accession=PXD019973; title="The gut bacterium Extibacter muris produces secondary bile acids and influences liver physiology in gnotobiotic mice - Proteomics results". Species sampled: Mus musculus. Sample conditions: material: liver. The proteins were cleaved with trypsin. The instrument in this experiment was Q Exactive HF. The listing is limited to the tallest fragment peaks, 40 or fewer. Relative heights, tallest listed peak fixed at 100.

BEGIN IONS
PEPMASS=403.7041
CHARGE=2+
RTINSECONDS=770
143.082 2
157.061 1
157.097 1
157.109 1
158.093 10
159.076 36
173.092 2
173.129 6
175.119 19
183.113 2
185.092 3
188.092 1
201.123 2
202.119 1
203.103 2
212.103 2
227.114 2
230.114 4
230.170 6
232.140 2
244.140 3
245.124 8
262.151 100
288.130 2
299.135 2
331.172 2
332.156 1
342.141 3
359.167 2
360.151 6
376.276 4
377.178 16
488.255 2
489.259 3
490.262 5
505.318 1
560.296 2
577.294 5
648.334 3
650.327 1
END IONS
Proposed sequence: SASALDSR
Conf.: 60%
Runners-up: SASADLSR [10%]
These differ by one swap of neighbours.
Explained peaks, assuming the first: y1 (175.119), y2 (262.151), y3 (377.178), y4 (490.262), y6 (648.334), b2 (159.076), y1-H2O (157.109), y1-NH3 (158.093), y2-H2O (244.140), y2-NH3 (245.124), y3-H2O (359.167), y3-NH3 (360.151), b4-H2O (299.135), int. ASA-H2O (212.103), int. ASA (230.114)